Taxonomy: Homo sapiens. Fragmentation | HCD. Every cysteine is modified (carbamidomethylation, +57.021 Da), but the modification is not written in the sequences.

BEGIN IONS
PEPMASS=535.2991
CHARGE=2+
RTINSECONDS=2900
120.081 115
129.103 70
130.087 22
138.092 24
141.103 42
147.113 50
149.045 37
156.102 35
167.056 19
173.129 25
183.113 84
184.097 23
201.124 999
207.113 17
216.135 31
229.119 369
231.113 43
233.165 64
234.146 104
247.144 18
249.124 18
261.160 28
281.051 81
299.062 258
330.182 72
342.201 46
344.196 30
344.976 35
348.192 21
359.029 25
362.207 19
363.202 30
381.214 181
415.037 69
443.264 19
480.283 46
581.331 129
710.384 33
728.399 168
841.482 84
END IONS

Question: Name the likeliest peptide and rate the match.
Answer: DLLFTVFSK (firm)

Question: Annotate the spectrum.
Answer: imm. F 120.081 | y1-H2O 129.103 | y1-NH3 130.087 | y1 147.113 | a2 201.124 | y2-H2O 216.135 | b2 229.119 | internal-FT-H2O 231.113 | internal-LF-CO 233.165 | y2 234.146 | internal-VF 247.144 | internal-FT 249.124 | internal-LF 261.160 | internal-FTV-H2O 330.182 | b3 342.201 | internal-LFT-H2O 344.196 | internal-FTV 348.192 | internal-LFT 362.207 | y3-H2O 363.202 | y3 381.214 | y4 480.283 | y5 581.331 | y6-H2O 710.384 | y6 728.399 | y7 841.482

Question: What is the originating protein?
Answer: Plexin-A4 (PLXNA4, Q9HCM2), residues 333 to 341.

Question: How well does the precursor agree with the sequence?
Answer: The m/z calculates to 535.3001, so the error is -1.8 ppm.

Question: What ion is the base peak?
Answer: Peak m/z 201.124 -> a2: the first 2 residues (DL), charge 1+, minus CO.